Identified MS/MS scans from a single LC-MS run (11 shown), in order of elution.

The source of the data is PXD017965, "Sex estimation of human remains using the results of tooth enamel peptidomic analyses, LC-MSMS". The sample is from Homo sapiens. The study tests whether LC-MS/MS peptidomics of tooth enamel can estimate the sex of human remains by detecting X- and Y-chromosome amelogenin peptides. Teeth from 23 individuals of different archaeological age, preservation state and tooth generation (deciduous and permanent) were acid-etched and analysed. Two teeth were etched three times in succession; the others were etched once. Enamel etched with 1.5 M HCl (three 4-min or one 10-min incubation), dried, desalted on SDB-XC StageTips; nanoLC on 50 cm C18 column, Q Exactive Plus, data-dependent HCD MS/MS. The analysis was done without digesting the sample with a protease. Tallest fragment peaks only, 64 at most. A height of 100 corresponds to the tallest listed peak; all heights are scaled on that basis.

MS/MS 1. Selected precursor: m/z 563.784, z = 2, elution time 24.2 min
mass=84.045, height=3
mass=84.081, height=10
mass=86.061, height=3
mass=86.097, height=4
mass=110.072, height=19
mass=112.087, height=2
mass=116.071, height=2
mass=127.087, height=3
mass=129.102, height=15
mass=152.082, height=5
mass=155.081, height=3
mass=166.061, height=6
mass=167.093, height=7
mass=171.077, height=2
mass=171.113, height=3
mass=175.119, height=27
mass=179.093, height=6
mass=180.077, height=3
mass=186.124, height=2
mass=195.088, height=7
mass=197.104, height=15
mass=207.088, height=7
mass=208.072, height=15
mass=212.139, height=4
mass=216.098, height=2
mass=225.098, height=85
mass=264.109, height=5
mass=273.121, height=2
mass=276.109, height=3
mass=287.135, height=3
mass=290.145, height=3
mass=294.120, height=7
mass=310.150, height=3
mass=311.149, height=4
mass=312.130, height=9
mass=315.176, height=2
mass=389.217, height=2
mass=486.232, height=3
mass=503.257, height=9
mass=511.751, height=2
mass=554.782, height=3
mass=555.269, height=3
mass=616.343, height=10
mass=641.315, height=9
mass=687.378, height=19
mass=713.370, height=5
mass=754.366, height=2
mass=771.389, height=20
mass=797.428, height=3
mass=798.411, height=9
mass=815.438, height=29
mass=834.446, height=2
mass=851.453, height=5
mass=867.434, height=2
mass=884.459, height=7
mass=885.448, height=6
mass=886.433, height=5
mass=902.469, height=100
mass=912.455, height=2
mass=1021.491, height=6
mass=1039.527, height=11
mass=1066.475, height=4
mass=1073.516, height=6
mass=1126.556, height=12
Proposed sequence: SHSQAINVDR
Assignment confidence: 0.99
Next best: none close
Share of listed intensity explained: 70%; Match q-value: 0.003
Ions assigned:
- 902.469: y8
- 225.098: b2
- 815.438: y7
- 175.119: y1
- 687.378: y6
- 110.072: Imm-H
- 197.104: a2
- 1126.556: parent
- 1039.527: y9
- 616.343: y5
- 798.411: y7-NH3
- 312.130: b3
- 503.257: y4
- 294.120: b3-H2O
- 884.459: y8-H2O
- 207.088: b2-H2O
- 885.448: y8-NH3
- 86.097: Imm-L/I
- 797.428: y7-H2O
- 555.269: parent-NH3++
- 287.135: internal SQA
- 554.782: parent-H2O++
- 486.232: y4-NH3
- 84.045: Imm-Q-NH3
- 290.145: y2
- 389.217: y3
- 216.098: internal SQ
- 112.087: Imm-R-NH3
- 511.751: y9-NH3++
- 273.121: y2-NH3

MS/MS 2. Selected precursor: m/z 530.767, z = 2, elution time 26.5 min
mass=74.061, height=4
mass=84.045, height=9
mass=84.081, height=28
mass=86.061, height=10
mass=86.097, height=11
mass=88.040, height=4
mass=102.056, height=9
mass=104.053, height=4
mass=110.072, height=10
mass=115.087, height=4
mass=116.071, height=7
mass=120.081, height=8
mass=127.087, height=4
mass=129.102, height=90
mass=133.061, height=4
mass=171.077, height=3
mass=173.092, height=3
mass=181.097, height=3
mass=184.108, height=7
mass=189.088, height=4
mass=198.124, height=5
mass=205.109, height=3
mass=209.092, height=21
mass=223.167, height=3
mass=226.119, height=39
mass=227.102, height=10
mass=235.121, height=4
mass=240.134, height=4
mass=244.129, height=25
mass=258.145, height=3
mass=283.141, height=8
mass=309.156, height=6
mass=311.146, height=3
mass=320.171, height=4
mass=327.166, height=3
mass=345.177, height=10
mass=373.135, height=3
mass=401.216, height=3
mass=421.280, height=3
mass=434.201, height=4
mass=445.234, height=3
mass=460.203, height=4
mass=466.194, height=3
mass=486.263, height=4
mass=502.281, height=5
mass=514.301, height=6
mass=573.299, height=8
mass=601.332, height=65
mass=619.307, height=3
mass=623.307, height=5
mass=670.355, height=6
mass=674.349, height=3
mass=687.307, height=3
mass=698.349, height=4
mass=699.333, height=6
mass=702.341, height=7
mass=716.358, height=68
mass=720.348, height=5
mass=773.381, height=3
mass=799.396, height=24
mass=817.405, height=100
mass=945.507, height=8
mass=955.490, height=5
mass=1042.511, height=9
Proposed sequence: DKTDSLREP
Assignment confidence: 0.99
Next best: none close
Share of listed intensity explained: 60%; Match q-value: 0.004
Ions assigned:
- 817.405: y7
- 716.358: y6
- 601.332: y5
- 226.119: b2-H2O
- 84.081: Imm-K-NH3
- 244.129: b2
- 799.396: b7-NH3
- 86.097: Imm-L/I
- 345.177: b3
- 227.102: b2-NH3
- 84.045: Imm-E-H2O
- 102.056: Imm-E
- 945.507: y8
- 116.071: y1
- 514.301: y4
- 699.333: y6-NH3
- 698.349: y6-H2O
- 88.040: a1
- 74.061: Imm-T
- 460.203: b4
- 327.166: b3-H2O
- 401.216: y3

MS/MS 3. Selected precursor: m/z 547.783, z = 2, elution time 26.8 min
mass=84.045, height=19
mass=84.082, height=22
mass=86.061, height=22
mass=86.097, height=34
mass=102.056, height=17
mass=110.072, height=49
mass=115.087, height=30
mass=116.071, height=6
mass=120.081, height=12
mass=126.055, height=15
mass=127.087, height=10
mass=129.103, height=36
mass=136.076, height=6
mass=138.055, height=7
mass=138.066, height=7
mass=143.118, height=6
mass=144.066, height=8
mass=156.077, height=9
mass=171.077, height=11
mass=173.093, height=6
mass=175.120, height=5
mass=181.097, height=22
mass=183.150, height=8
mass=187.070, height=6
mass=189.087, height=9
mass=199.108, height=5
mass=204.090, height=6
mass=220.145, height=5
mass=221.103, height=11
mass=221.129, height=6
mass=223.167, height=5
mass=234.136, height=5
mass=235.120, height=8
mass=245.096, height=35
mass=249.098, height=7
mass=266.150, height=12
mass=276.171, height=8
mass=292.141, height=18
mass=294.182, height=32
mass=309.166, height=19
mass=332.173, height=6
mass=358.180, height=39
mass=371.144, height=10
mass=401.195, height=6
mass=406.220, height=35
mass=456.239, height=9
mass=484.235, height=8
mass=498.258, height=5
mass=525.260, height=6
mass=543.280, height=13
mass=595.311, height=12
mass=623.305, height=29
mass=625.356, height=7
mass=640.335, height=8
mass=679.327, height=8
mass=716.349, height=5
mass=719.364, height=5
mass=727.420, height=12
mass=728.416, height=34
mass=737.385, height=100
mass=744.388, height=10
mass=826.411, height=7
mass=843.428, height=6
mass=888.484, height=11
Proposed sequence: M[Oxidation]PLPPHPGHP-[Amidated]
Assignment confidence: 0.99
Next best: none close
Share of listed intensity explained: 50%; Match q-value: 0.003
Ions assigned:
- 737.385: y7
- 110.072: Imm-H
- 358.180: b3
- 245.096: b2
- 406.220: y4
- 86.097: Imm-L/I
- 294.182: b3-CH4SO
- 115.087: y1
- 623.305: internal PPHPGH
- 181.097: b2-CH4SO
- 309.166: y3
- 292.141: internal HPG
- 543.280: y5
- 640.335: y6
- 332.173: internal PPH
- 843.428: b8
- 234.136: y2-H2O

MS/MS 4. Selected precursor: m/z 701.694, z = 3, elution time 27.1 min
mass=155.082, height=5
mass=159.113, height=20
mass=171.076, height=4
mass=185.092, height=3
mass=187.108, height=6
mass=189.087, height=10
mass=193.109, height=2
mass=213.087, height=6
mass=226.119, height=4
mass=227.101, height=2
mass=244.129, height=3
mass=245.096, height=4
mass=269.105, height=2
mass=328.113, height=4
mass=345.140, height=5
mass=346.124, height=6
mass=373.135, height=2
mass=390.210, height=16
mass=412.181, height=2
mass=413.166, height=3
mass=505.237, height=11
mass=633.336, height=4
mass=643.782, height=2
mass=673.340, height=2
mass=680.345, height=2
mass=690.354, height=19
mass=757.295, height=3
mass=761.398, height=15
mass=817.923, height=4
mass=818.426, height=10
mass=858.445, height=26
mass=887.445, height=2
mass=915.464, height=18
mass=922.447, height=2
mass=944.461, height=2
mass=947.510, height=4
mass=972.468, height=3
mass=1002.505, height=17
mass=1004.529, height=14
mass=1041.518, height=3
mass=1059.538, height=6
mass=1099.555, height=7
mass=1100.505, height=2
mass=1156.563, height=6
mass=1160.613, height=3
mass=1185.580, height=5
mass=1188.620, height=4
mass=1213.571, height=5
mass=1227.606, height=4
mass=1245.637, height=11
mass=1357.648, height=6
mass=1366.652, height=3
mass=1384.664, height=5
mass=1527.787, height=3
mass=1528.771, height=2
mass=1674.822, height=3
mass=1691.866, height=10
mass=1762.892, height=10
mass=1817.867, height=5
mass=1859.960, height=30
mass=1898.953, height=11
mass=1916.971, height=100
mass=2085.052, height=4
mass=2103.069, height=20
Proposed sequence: SVGPAGPRGPAGPSGPAGKDGRTG
Assignment confidence: 0.99
Next best: none close
Share of listed intensity explained: 76%; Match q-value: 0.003
Ions assigned:
- 1916.971: y22
- 1859.960: y21
- 858.445: y9
- 2103.069: parent
- 159.113: a2
- 690.354: y7
- 915.464: y10
- 1002.505: y11
- 390.210: y4
- 761.398: y8
- 1004.529: b12
- 1898.953: y22-H2O
- 1245.637: b15
- 505.237: y5
- 1691.866: y19
- 1762.892: y20
- 1099.555: y12
- 187.108: b2
- 1156.563: y13
- 155.082: internal GP
- 226.119: b3-H2O
- 817.923: y18++
- 947.510: b11
- 1188.620: b14
- 633.336: y6
- 1227.606: y14
- 1674.822: y19-NH3
- 244.129: b3
- 1160.613: a14
- 185.092: internal PS

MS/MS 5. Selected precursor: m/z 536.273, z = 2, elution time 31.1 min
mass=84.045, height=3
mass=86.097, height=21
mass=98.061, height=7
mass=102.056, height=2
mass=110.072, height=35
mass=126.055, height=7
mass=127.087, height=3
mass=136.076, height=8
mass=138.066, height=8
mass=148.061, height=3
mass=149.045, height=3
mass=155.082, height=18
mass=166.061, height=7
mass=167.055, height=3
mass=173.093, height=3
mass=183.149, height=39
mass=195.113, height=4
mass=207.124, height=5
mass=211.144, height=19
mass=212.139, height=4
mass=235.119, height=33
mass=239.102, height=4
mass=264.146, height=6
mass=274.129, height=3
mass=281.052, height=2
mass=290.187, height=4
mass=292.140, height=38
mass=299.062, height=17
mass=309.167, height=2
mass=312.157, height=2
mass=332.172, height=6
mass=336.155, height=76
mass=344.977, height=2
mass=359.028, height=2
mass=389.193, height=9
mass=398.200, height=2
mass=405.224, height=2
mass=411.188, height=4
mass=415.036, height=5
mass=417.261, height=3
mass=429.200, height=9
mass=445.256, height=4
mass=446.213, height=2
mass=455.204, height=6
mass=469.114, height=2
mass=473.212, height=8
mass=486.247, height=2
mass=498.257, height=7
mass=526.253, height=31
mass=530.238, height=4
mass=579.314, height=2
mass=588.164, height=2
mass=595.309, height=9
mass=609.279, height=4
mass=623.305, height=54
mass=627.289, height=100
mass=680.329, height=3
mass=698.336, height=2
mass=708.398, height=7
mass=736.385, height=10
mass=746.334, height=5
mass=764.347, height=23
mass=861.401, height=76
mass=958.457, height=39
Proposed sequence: LPPHPGHPGY
Assignment confidence: 0.99
Next best: none close
Share of listed intensity explained: 84%; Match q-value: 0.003
Ions assigned:
- 627.289: y6
- 336.155: y3
- 861.401: y8
- 623.305: internal PPHPGH
- 183.149: a2
- 958.457: y9
- 292.140: internal HPG
- 110.072: Imm-H
- 235.119: internal PH
- 526.253: internal PHPGH
- 764.347: y7
- 86.097: Imm-L/I
- 211.144: b2
- 155.082: internal PG
- 736.385: b7
- 389.193: internal PHPG
- 429.200: internal HPGH
- 136.076: Imm-Y
- 473.212: y4
- 708.398: a7
- 332.172: internal PPH
- 455.204: y4-H2O
- 207.124: internal PH-CO
- 239.102: y2
- 445.256: b4
- 290.187: b3-H2O
- 530.238: y5
- 195.113: internal PP
- 417.261: a4
- 127.087: internal PG-CO
- 486.247: internal PPHPG
- 446.213: internal PGHPG

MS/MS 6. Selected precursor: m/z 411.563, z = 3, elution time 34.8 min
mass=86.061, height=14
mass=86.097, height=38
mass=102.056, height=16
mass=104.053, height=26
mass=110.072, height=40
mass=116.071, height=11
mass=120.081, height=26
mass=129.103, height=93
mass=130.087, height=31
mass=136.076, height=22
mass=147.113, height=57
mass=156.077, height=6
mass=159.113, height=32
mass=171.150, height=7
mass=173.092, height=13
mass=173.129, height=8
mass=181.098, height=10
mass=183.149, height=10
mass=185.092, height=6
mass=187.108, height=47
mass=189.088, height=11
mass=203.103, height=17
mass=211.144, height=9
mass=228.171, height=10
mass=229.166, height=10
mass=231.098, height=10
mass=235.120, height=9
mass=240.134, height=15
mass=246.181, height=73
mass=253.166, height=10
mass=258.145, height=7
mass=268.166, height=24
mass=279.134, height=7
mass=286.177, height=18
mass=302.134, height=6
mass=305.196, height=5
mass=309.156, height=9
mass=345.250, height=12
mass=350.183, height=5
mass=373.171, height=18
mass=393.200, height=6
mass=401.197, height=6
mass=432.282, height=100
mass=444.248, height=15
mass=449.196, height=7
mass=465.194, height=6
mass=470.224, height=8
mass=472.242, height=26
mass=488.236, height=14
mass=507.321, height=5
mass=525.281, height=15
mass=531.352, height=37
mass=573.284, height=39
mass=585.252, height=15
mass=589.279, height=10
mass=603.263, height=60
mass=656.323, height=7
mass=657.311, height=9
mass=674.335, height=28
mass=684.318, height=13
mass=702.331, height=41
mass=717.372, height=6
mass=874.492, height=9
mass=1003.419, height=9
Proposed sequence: TEKEDVVSVVK
Assignment confidence: 0.99
Next best: none close
Share of listed intensity explained: 66%; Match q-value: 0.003
Ions assigned:
- 432.282: y4
- 129.103: y1-H2O
- 246.181: y2
- 603.263: b5
- 147.113: y1
- 187.108: internal VS
- 702.331: b6
- 531.352: y5
- 159.113: internal VS-CO
- 130.087: y1-NH3
- 674.335: a6
- 472.242: internal KEDV
- 268.166: internal VVS-H2O
- 286.177: internal VVS
- 373.171: internal KED
- 203.103: a2
- 102.056: Imm-E
- 585.252: b5-H2O
- 240.134: internal EK-H2O
- 488.236: b4
- 684.318: b6-H2O
- 345.250: y3
- 228.171: y2-H2O
- 231.098: b2
- 874.492: y8
- 470.224: b4-H2O
- 173.129: y3++
- 258.145: internal EK
- 302.134: b5++

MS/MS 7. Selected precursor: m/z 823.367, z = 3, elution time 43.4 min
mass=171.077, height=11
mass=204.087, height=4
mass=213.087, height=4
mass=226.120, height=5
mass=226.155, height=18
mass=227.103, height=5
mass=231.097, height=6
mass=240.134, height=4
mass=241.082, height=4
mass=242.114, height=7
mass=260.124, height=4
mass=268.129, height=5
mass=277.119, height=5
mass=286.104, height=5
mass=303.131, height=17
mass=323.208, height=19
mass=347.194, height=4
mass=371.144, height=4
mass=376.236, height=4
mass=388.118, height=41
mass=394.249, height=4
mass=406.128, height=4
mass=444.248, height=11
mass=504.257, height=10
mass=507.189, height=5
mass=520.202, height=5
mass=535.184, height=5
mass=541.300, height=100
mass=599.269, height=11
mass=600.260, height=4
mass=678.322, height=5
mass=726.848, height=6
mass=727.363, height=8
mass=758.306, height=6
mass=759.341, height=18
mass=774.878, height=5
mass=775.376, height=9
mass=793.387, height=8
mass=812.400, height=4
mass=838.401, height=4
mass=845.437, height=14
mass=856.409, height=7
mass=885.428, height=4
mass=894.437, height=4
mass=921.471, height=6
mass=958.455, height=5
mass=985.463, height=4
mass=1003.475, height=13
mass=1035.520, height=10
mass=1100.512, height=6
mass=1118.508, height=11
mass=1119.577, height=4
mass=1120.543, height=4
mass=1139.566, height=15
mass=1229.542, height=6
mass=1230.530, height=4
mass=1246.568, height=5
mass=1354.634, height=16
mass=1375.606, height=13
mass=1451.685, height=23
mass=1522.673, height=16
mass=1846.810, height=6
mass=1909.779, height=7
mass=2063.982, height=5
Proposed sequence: EEM[Oxidation]FEQDFEKPKEEDPPKAE
Assignment confidence: 0.90
Next best: none close
Share of listed intensity explained: 40%; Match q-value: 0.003
Ions assigned:
- 541.300: y5
- 388.118: b3-H2O
- 323.208: internal PPK
- 1139.566: y10
- 599.269: internal PKEED
- 444.248: y4
- 1909.779: b15-H2O
- 231.097: a2
- 958.455: y16++
- 520.202: internal FEQD
- 535.184: b4-H2O
- 241.082: b2-H2O
- 347.194: y3
- 406.128: b3
- 885.428: y15-NH3++
- 394.249: internal PPKA

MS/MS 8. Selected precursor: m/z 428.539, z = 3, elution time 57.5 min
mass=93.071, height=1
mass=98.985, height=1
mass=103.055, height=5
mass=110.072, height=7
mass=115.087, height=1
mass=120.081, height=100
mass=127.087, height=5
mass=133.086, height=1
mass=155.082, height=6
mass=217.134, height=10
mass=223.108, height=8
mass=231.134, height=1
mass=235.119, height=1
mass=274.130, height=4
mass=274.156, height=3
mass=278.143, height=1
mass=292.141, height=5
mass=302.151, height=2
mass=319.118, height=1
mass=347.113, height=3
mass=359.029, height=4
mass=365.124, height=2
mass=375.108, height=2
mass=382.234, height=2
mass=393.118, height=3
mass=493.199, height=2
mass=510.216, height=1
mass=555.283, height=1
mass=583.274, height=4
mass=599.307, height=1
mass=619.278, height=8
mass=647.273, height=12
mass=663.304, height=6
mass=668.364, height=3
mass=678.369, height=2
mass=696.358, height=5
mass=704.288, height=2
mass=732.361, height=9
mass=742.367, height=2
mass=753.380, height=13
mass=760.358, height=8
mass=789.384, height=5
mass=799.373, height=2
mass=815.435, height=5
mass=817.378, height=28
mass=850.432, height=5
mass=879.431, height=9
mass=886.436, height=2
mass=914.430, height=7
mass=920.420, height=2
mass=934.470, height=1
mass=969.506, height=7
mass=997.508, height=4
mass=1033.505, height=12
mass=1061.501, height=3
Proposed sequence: GPHM[Oxidation]AHLGPFFG
Assignment confidence: 0.99
Next best: none close
Share of listed intensity explained: 76%; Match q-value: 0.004
Ions assigned:
- 120.081: Imm-F
- 817.378: b8
- 753.380: b8-CH4SO
- 647.273: b6
- 1033.505: a10
- 732.361: a7
- 760.358: b7
- 223.108: y2
- 619.278: a6
- 914.430: b9
- 110.072: Imm-H
- 155.082: b2
- 696.358: b7-CH4SO
- 127.087: a2
- 789.384: a8
- 850.432: b9-CH4SO
- 292.141: b3
- 997.508: b10-CH4SO
- 274.130: b3-H2O
- 583.274: b6-CH4SO
- 1061.501: b10
- 799.373: b8-H2O
- 886.436: a9
- 493.199: internal HM[Oxidation]AH
- 302.151: internal GPF
- 235.119: internal PH
- 510.216: b5

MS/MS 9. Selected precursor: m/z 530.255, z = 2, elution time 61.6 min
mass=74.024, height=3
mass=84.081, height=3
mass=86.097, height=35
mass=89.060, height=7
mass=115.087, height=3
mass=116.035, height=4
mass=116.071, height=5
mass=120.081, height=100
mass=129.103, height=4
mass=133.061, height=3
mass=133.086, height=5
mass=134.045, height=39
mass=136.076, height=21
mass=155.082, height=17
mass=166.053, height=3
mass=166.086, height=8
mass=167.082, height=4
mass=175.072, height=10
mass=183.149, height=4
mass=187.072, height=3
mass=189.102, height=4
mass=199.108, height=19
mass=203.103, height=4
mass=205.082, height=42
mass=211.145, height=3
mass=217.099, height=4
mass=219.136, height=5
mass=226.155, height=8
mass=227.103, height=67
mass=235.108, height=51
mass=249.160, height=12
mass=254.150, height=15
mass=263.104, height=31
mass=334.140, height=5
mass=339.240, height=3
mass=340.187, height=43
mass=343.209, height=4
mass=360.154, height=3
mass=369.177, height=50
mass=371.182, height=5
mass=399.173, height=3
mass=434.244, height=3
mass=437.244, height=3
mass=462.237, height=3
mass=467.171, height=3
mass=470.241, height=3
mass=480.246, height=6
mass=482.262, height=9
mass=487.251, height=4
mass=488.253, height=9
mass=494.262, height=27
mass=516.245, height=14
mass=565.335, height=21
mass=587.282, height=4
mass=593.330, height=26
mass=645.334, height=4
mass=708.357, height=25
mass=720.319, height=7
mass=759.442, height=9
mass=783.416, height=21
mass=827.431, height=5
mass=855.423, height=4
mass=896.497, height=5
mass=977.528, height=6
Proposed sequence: PELPGVDFAD
Assignment confidence: 0.99
Next best: none close
Share of listed intensity explained: 75%; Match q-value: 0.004
Ions assigned:
- 120.081: Imm-F
- 227.103: b2
- 235.108: internal DF-CO
- 369.177: internal PGVD
- 340.187: b3
- 205.082: y2
- 134.045: y1
- 86.097: Imm-L/I
- 263.104: internal DF
- 494.262: b5
- 593.330: b6
- 708.357: b7
- 565.335: a6
- 199.108: a2
- 155.082: internal PG
- 254.150: internal PGV
- 516.245: internal PGVDF
- 720.319: y7
- 827.431: a8
- 334.140: y3-H2O
- 116.035: y1-H2O
- 183.149: internal LP-CO
- 855.423: b8
- 587.282: internal PGVDFA
- 437.244: b4
- 187.072: y2-H2O
- 211.145: internal LP

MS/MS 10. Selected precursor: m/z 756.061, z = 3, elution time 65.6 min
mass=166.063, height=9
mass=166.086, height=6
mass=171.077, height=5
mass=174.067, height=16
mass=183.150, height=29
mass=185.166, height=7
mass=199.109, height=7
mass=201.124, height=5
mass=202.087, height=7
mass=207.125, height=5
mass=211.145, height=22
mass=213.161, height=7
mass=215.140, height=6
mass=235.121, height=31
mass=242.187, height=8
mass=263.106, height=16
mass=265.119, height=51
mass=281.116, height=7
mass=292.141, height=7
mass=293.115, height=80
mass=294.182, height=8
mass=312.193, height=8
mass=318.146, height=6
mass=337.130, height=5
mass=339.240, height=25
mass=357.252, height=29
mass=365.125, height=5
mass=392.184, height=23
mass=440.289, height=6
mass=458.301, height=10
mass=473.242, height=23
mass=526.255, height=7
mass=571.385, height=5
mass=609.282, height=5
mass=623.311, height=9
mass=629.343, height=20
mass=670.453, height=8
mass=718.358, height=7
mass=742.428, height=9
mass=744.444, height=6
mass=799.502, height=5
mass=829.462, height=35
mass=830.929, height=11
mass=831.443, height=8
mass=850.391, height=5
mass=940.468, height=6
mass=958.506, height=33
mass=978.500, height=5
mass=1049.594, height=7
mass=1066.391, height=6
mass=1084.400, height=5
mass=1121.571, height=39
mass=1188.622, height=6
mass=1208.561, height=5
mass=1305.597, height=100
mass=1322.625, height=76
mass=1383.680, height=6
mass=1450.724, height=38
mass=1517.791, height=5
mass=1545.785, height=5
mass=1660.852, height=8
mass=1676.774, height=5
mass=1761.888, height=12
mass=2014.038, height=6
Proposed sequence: PHPGHPGYINFSYEVLTPLK
Assignment confidence: 0.90
Next best: none close
Share of listed intensity explained: 16%; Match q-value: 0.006
Ions assigned:
- 235.121: b2
- 357.252: y3
- 339.240: y3-H2O
- 458.301: y4
- 623.311: b6
- 670.453: y6
- 242.187: y2-H2O
- 526.255: b5
- 1049.594: y9
- 440.289: y4-H2O
- 2014.038: y18-H2O
- 571.385: y5
- 207.125: a2
- 799.502: y7

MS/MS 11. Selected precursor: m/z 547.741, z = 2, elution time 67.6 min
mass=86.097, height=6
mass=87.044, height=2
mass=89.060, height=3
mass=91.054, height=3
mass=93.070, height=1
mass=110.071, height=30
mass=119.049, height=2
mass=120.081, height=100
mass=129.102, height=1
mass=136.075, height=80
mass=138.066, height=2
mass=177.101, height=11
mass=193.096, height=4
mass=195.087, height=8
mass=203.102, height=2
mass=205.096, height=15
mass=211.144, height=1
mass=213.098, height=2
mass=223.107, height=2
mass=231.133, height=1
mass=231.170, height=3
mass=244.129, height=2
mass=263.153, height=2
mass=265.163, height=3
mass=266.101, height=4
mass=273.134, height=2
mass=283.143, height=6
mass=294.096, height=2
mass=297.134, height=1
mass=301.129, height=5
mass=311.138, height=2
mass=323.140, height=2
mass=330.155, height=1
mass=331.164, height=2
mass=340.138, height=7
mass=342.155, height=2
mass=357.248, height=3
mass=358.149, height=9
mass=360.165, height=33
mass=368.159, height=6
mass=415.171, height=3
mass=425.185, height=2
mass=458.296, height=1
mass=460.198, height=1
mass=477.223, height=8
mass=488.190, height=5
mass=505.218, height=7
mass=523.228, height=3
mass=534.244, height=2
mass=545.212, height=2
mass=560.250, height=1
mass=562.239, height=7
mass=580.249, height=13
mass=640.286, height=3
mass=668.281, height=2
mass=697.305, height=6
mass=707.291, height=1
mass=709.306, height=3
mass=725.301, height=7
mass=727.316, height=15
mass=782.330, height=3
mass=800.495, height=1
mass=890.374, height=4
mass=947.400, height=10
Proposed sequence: FGYFGYHGF
Assignment confidence: 0.99
Next best: none close
Share of listed intensity explained: 76%; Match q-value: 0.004
Ions assigned:
- 120.081: Imm-F
- 136.075: Imm-Y
- 360.165: y3
- 110.071: Imm-H
- 205.096: b2
- 727.316: y6
- 580.249: y5
- 177.101: a2
- 947.400: y8
- 358.149: internal GYH
- 195.087: internal HG
- 505.218: y4-H2O
- 283.143: internal YF-CO
- 368.159: b3
- 301.129: internal YH
- 890.374: y7
- 415.171: internal GYHG
- 523.228: y4
- 342.155: y3-H2O
- 273.134: internal YH-CO
- 311.138: internal YF
- 223.107: y2